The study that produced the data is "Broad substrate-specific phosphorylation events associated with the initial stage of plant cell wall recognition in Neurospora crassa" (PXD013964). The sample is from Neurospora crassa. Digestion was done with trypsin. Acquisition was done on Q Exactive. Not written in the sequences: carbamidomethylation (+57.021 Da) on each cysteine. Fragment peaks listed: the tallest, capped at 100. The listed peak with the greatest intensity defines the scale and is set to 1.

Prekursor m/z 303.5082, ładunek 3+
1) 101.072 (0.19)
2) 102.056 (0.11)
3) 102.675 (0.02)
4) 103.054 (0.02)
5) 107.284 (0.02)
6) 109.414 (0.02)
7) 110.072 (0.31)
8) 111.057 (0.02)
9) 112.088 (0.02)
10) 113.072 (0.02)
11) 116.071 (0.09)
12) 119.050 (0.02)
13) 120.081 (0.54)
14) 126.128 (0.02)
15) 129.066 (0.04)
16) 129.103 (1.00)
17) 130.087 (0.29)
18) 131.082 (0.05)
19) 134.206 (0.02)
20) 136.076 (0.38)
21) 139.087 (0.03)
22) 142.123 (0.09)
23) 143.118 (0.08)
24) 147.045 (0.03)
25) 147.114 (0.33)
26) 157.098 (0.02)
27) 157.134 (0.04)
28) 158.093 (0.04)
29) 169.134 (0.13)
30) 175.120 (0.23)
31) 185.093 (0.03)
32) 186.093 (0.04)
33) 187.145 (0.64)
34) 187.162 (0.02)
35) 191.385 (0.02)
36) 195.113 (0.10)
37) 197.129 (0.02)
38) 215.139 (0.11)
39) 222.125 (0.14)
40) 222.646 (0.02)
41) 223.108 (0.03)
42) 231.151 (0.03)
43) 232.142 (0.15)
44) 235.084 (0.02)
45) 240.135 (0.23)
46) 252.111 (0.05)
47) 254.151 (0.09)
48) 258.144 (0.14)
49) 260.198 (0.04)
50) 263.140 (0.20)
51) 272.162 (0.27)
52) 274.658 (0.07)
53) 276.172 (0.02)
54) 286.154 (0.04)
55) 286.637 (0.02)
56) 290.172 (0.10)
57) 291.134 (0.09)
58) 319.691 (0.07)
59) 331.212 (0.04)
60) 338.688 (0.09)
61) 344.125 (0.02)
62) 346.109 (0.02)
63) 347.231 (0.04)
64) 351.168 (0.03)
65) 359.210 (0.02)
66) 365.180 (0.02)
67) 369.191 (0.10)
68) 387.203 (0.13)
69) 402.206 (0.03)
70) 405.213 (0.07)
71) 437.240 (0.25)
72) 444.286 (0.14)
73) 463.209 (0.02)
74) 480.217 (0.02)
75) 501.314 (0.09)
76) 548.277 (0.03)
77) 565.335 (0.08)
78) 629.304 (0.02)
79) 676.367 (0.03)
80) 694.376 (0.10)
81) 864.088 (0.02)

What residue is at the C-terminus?
Lysine, K.

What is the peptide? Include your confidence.
TIEKFE[Methyl]K
Probability: 0.90

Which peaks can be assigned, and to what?
102.056 immonium E | 120.081 immonium F | 129.103 y(1)-H2O | 130.087 y(1)-NH3 | 147.114 y(1) | 187.145 a(2) | 197.129 b(2)-H2O | 215.139 b(2) | 272.162 y(2)-H2O | 274.658 y(4)-NH3^2 | 290.172 y(2) | 338.688 y(5)-H2O^2 | 387.203 internal EKF-H2O | 405.213 internal EKF | 437.240 y(3) | 565.335 y(4) | 676.367 y(5)-H2O | 694.376 y(5)